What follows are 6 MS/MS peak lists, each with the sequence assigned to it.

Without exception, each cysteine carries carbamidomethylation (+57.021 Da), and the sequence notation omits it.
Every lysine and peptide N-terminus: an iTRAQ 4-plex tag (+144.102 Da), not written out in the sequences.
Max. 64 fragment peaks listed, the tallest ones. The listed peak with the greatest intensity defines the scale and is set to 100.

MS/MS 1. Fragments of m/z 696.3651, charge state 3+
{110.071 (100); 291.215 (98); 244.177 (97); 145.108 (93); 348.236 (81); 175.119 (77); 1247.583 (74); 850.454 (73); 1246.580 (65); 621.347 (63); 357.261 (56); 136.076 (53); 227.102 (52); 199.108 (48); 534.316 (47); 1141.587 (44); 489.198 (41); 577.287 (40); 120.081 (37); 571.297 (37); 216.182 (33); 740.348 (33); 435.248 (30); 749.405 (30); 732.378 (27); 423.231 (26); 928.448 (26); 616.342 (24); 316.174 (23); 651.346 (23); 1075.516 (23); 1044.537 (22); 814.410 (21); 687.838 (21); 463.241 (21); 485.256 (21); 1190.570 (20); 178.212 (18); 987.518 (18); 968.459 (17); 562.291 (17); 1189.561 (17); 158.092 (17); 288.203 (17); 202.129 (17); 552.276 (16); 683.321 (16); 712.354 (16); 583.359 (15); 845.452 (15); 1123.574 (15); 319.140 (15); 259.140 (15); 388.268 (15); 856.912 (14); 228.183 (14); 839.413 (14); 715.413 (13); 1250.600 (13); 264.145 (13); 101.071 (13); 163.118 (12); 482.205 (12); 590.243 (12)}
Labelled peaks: {"291.215": "y1+ +K", "348.236": "y2+ +G", "534.316": "y3+ +W", "621.347": "y4+ +S", "749.405": "y5+ +Q", "850.454": "y6+ +T", "987.518": "y7+ +H", "1044.537": "y8+ +G", "1141.587": "y9+ +P", "571.297": "y9++", "244.177": "b1+ +V", "357.261": "b2+ +I", "583.359": "b4+ +PE", "845.452": "b6+ +FD", "732.378": "y5-NH3+", "485.256": "y7-H2O++", "1123.574": "y9-H2O+", "562.291": "y9-H2O++", "856.912": "y14-H2O++", "216.182": "a1+", "199.108": "internal TP", "227.102": "internal PE", "489.198": "internal PEFD", "590.243": "internal PEFDT", "101.071": "Imm-Q", "110.071": "Imm-H", "120.081": "Imm-F", "145.108": "tag ion"}
Top hit: VIPEFDTPGHTQSWGK
Confidence: almost certain
Elemental formula: C90[13C]6H143N23[15N]2O27; Organism: Mus musculus

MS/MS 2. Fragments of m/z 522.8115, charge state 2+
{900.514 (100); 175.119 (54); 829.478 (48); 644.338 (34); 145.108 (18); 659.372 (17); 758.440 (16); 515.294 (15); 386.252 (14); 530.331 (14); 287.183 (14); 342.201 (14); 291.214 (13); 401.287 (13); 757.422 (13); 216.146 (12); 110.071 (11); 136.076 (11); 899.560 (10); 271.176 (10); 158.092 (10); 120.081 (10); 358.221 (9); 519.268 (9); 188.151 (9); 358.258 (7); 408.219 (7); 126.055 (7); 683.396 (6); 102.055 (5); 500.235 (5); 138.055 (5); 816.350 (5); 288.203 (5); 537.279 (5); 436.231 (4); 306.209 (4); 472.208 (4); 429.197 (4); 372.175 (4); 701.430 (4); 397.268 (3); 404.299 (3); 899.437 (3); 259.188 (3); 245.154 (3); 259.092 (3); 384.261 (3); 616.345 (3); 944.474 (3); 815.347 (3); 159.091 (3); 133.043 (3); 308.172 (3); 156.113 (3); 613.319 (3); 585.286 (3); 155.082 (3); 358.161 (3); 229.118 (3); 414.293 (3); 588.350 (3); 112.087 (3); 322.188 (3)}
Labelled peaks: {"175.119": "y1+ +R", "288.203": "y2+ +L", "401.287": "y3+ +L", "530.331": "y4+ +E", "659.372": "y5+ +E", "758.440": "y6+ +V", "829.478": "y7+ +A", "216.146": "b1+ +A", "287.183": "b2+ +A", "386.252": "b3+ +V", "515.294": "b4+ +E", "644.338": "b5+ +E", "757.422": "b6+ +L", "158.092": "y1-NH3+", "271.176": "y2-NH3+", "384.261": "y3-NH3+", "188.151": "a1+", "259.188": "a2+", "358.258": "a3+", "616.345": "a5+", "229.118": "internal VE", "259.092": "internal EE", "358.161": "internal VEE", "372.175": "internal EEL", "429.197": "internal AVEE", "102.055": "Imm-E", "112.087": "Imm-R-NH3", "145.108": "tag ion"}
Top hit: AAVEELLR
Confidence: almost certain
Elemental formula: C43[13C]3H81N12[15N]O14; Organism: Mus musculus

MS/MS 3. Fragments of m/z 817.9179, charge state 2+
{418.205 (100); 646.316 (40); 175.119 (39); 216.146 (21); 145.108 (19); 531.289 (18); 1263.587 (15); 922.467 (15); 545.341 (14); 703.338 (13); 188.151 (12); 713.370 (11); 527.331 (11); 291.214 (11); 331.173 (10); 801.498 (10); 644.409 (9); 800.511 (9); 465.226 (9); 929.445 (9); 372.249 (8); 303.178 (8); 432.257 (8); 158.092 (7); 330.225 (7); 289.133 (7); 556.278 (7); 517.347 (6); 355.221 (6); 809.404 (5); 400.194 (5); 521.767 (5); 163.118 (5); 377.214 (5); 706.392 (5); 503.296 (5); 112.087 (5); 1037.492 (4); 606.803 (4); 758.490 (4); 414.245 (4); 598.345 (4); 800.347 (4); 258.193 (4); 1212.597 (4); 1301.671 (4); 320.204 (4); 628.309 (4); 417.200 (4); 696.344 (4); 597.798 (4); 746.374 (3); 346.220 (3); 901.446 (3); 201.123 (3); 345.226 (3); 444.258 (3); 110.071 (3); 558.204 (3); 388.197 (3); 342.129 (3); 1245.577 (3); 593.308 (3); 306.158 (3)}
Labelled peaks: {"175.119": "y1+ +R", "306.158": "y2+ +M", "593.308": "y5+ +STV", "706.392": "y6+ +L", "922.467": "y8+ +SE", "1037.492": "y9+ +D", "1263.587": "y11+ +PE", "216.146": "b1+ +A", "372.249": "b2+ +R", "598.345": "b4+ +PE", "713.370": "b5+ +D", "929.445": "b7+ +SE", "465.226": "b7++", "521.767": "b8++ +L", "158.092": "y1-NH3+", "289.133": "y2-NH3+", "388.197": "y3-NH3+", "1245.577": "y11-H2O+", "355.221": "b2-NH3+", "696.344": "b5-NH3+", "556.278": "b9-H2O++", "1212.597": "b10-H2O+", "606.803": "b10-H2O++", "188.151": "a1+", "901.446": "a7+", "809.404": "p-NH3++", "342.129": "internal PED", "417.200": "internal SELS", "558.204": "internal PEDSE", "112.087": "Imm-R-NH3", "145.108": "tag ion"}
Top hit: ARPEDSELSTVMR
Confidence: almost certain
Elemental formula: C64[13C]3H115N20[15N]O24S; Organism: Mus musculus

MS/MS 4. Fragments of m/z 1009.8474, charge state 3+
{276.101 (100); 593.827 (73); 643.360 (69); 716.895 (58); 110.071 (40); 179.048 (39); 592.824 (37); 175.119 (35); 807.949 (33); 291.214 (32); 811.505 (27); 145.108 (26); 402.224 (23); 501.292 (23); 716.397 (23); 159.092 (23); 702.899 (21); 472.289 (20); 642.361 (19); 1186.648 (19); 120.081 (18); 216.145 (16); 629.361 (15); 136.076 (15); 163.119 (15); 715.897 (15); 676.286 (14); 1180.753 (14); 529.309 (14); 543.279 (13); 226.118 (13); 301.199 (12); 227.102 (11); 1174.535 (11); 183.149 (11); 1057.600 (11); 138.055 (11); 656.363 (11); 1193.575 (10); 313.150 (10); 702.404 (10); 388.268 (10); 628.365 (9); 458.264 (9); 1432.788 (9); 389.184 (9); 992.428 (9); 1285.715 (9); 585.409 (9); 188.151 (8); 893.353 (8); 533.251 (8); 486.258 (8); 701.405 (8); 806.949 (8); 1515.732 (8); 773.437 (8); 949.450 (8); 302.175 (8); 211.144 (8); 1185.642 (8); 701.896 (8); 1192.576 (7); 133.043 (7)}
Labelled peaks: {"175.119": "y1+ +R", "585.409": "y5+", "811.505": "y7+ +PE", "1180.753": "y9+ +PK", "216.145": "b1+ +A", "402.224": "b2+ +W", "501.292": "b3+ +V", "188.151": "a1+", "110.071": "Imm-H", "120.081": "Imm-F", "133.043": "Imm-C(cam)", "159.092": "Imm-W", "145.108": "tag ion"}
Top hit: AWVWNTHADFADECPKPELLAIR
Confidence: highly likely
Elemental formula: C133[13C]6H207N35[15N]2O37S; Organism: Mus musculus

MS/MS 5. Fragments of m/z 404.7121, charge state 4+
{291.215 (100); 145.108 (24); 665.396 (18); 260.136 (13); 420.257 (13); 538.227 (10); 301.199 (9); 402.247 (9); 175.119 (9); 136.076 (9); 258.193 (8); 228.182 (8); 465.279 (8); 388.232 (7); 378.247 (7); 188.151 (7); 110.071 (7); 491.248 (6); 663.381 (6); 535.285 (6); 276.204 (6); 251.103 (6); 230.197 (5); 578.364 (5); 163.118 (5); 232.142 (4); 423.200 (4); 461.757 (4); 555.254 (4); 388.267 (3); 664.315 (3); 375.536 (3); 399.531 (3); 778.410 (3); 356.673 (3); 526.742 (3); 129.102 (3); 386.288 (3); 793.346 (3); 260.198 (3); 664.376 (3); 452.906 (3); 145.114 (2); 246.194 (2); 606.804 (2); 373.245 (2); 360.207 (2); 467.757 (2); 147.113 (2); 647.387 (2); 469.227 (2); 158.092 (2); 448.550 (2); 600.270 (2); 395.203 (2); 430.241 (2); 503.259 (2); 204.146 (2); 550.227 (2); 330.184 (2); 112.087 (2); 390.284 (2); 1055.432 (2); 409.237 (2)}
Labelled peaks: {"291.215": "y1+ +K", "420.257": "y2+ +E", "535.285": "y3+ +D", "461.757": "y5++ +DK", "360.207": "y6+++ +R", "452.906": "y8+++ +YD", "260.136": "b1+ +D", "423.200": "b2+ +Y", "538.227": "b3+ +D", "399.531": "b7+++", "402.247": "y2-H2O+", "232.142": "a1+", "395.203": "a2+", "388.232": "internal DK", "503.259": "internal DKD", "550.227": "internal YDRD", "112.087": "Imm-R-NH3", "136.076": "Imm-Y", "145.108": "tag ion"}
Top hit: DYDRDKDEK
Confidence: almost certain
Elemental formula: C60[13C]9H110N17[15N]3O24; Organism: Mus musculus

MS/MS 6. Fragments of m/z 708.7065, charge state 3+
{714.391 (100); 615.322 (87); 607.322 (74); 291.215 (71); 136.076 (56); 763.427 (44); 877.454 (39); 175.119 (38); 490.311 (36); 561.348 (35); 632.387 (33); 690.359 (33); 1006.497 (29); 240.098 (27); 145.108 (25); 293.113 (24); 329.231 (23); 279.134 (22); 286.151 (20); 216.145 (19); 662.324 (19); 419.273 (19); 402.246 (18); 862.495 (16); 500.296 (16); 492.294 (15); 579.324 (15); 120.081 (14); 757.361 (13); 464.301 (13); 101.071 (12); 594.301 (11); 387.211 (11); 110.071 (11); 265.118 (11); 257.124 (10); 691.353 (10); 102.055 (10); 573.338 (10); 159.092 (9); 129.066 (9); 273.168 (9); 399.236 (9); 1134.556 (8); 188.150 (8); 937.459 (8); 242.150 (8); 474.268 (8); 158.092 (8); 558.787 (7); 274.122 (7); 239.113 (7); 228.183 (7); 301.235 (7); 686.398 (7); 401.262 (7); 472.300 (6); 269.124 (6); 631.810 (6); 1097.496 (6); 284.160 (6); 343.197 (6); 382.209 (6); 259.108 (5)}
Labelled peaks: {"291.215": "y1+ +K", "419.273": "y2+ +Q", "490.311": "y3+ +A", "561.348": "y4+ +A", "632.387": "y5+ +A", "763.427": "y6+ +M", "862.495": "y7+ +V", "273.168": "b1+ +Q", "387.211": "b2+ +N", "500.296": "b3+ +L", "615.322": "b4+ +D", "714.391": "b5+ +V", "877.454": "b6+ +Y", "1006.497": "b7+ +E", "1134.556": "b8+ +Q", "401.262": "y2-H2O+", "402.246": "y2-NH3+", "472.300": "a3+", "686.398": "a5+", "257.124": "internal QQ", "265.118": "internal YE-CO", "274.122": "internal MAA", "293.113": "internal YE", "101.071": "Imm-Q", "102.055": "Imm-E", "136.076": "Imm-Y", "145.108": "tag ion"}
Top hit: QNLDVYEQQVMAAAQK
Confidence: almost certain
Elemental formula: C86[13C]6H150N24[15N]2O29S; Organism: Mus musculus

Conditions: Sample source (organism): Mus musculus. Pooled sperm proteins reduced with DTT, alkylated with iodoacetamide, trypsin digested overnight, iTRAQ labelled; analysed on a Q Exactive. The sample: material: sperm; itraq mix: Cmtm4 knockout and wild type. Enzymatic digestion was performed using trypsin. Run on Q Exactive.